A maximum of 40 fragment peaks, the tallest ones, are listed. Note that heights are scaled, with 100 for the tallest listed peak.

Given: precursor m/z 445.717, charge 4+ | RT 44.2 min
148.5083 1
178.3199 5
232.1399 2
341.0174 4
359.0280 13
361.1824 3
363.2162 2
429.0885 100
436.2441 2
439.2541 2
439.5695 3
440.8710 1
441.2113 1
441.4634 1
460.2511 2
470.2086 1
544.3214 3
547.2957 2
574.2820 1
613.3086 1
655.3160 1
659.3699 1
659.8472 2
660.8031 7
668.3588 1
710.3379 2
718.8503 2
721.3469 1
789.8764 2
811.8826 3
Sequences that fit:
#1 ANHSEVM[+15.9949]HIIGDVEGR: high, 99%
PTMs: oxidation on M7
Formula: C73H118N24O26S
Monoisotopic mass: 1778.8370 Da
Bonds covered: 9 of 15
Precursor neutral mass: 1778.839 Da
Stretches of unproven order: A1-N2, S4-E5, M7-H8, I9-D12
What each peak is:
148.5083 1 unassigned
178.3199 5 unassigned
232.1399 2 y2
341.0174 4 unassigned
359.0280 13 unassigned
361.1824 3 y3
363.2162 2 unassigned
429.0885 100 unassigned
436.2441 2 unassigned
439.2541 2 unassigned
439.5695 3 unassigned
440.8710 1 b12+++
441.2113 1 precursor-H2O++++
441.4634 1 precursor-NH3++++
460.2511 2 y4
470.2086 1 c8++
544.3214 3 unassigned
547.2957 2 unassigned
574.2820 1 unassigned
613.3086 1 z11++
655.3160 1 c6
659.3699 1 unassigned
659.8472 2 unassigned
660.8031 7 b12++
668.3588 1 unassigned
710.3379 2 b13++
718.8503 2 c13++
721.3469 1 z13++
789.8764 2 z14++
811.8826 3 c15++

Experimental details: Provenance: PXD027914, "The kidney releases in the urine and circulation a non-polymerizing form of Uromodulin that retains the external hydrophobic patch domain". Conditions of this sample: organism: Homo sapiens; method: Orbitrap Fusion Lumos, trypsin digest, EThcD. The digest was prepared with trypsin. Fragmented by EThcD.